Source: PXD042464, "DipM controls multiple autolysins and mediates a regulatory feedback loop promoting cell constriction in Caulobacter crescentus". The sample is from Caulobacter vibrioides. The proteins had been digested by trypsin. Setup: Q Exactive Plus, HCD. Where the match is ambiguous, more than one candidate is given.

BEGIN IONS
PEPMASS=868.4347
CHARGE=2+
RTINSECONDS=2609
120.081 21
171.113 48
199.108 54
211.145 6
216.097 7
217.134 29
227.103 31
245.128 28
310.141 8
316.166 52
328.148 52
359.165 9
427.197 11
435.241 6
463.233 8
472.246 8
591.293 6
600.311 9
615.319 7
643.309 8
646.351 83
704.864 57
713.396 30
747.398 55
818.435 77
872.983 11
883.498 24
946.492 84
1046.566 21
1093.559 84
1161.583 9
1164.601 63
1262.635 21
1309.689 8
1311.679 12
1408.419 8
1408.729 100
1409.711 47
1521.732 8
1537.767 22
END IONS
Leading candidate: TPEPFAFQATPSTSVR, probability 0.99
Modifications: none; Formula: C78H118N20O25; Calculated mass: 1734.8577 Da; Precursor error: -1.6 ppm; Matched intensity: 80%; Order not shown by the fragments: T1-P2, P11-R16
Fragment annotation:
120.081,imm F
171.113,a2
199.108,b2
217.134,int(PF-CO)
227.103,int(PE)
245.128,int(PF)
310.141,b3-H2O
316.166,int(PFA)
328.148,b3
463.233,int(PFAF)
591.293,int(PFAFQ)
643.309,b6
646.351,y6
704.864,y13++
747.398,y7
818.435,y8
946.492,y9
1093.559,y10
1164.601,y11
1311.679,y12
1408.729,y13
1537.767,y14